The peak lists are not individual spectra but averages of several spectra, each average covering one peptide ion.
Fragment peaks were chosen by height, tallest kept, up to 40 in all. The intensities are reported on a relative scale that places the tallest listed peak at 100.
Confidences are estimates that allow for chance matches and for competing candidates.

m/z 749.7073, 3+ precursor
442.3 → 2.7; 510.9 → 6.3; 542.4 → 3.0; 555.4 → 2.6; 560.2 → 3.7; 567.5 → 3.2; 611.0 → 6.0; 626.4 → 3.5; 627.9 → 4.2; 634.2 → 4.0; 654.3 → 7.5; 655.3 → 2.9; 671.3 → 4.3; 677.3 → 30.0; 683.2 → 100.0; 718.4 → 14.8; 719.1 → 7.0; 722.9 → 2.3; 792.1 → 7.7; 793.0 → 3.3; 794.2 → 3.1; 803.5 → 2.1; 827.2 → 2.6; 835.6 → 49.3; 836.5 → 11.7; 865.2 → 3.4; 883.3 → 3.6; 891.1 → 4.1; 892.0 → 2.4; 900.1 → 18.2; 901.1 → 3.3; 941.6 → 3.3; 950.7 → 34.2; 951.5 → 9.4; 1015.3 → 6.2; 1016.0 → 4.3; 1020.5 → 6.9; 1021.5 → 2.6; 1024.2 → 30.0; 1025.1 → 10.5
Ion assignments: 555.4: y5, 626.4: y6, 1020.5: y10, 567.5: y11++, 611.0: y12++, 718.4: y15++, 792.1: y16++, 835.6: y17++, 900.1: y18++, 950.7: y19++, 1024.2: y20++, 883.3: b8, 560.2: b5-H2O, 683.2: y14++ or y20+++, 1021.5: y10 13C
Match: SIFTESM(+15.99)AGSSLPVVVAHGEGR (99%)
Chemical formula: C96H155N27O33S
Calculated monoisotopic mass: 2246.1001 Da
Bonds covered: 12 of 21
Species: Schizosaccharomyces pombe

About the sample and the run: The sample comes from Schizosaccharomyces pombe. Fragmentation was carried out by CID. The fragment scans are low resolution (about ±0.5 m/z).